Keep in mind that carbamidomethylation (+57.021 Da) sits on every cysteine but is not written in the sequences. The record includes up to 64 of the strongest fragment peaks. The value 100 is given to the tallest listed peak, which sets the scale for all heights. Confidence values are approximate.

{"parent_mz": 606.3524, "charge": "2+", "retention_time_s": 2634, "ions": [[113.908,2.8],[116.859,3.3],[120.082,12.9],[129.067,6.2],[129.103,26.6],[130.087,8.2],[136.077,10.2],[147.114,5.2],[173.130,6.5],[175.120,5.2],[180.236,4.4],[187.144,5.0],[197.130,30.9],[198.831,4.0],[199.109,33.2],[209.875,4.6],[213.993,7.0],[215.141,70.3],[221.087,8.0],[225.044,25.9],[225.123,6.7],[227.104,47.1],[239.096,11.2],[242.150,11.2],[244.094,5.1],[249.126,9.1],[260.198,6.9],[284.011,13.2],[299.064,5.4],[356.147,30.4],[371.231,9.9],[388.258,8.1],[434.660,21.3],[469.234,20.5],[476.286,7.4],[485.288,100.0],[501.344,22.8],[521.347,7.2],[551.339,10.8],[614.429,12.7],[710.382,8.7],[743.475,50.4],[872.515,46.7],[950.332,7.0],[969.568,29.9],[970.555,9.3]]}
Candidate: ELPEELLQLK, probability 99%
Elemental formula: C55H94N12O18
Matched intensity: 70%
From protein: piRNA biogenesis protein EXD1 (EXD1, Q8NHP7)
Position in protein: 299-308
Taxon: Homo sapiens
Stretches of unproven order: E1-L2
Assigned peaks: y1-H2O at 129.10; y1-NH3 at 130.09; y1 at 147.11; internal PE-CO at 199.11; a2 at 215.14; b2-H2O at 225.12; internal PE at 227.10; internal LQ at 242.15; y2 at 260.20; internal PEE at 356.15; y3-NH3 at 371.23; y3 at 388.26; b4 at 469.23; y8-H2O²⁺ at 476.29; y8²⁺ at 485.29; y4 at 501.34; y5 at 614.43; internal PEELLQ at 710.38; y6 at 743.48; y7 at 872.52; y8 at 969.57

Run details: The origin of the sample is Homo sapiens. Fragmentation = HCD.